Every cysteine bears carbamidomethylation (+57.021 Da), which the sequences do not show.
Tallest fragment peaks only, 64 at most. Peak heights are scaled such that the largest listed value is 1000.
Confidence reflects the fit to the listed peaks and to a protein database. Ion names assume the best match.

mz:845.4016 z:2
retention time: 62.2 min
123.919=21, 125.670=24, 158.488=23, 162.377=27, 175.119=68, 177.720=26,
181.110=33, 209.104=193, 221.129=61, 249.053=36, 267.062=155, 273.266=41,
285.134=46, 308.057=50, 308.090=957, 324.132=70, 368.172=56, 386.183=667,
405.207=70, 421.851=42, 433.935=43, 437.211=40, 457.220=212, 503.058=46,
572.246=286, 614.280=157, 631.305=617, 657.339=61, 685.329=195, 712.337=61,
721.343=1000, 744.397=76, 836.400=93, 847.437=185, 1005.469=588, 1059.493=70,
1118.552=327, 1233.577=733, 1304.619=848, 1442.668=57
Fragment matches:
* 721.343 = y12^2
* 1304.619 = y11
* 1233.577 = y10
* 386.183 = b3
* 631.305 = y5
* 1005.469 = y8
* 1118.552 = y9
* 572.246 = b5
* 457.220 = b4
* 685.329 = b6
* 209.104 = HA internal
* 614.280 = y5-NH3
* 836.400 = prec-H2O^2
* 744.397 = y6
* 324.132 = HAD internal
* 405.207 = y3
* 1059.493 = b9
* 175.119 = y1
* 657.339 = a6
* 712.337 = y12-H2O^2
* 221.129 = a2
* 368.172 = b3-H2O
* 285.134 = FH internal
* 181.110 = HA-CO internal
Plausible peptides:
#1 TFHADICTLPETER (confidence 99%)
PTMs: only the fixed ones
Mass error: +3.4 ppm
Matched intensity: 79%
Species: Oryctolagus cuniculus
Neutral mass: 1688.789 Da

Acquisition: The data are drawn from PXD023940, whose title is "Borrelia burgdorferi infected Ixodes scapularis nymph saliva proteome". Sample details: organism: Ixodes scapularis; material: saliva. The peptides come from proteins digested with trypsin. The instrument in this experiment was Q Exactive.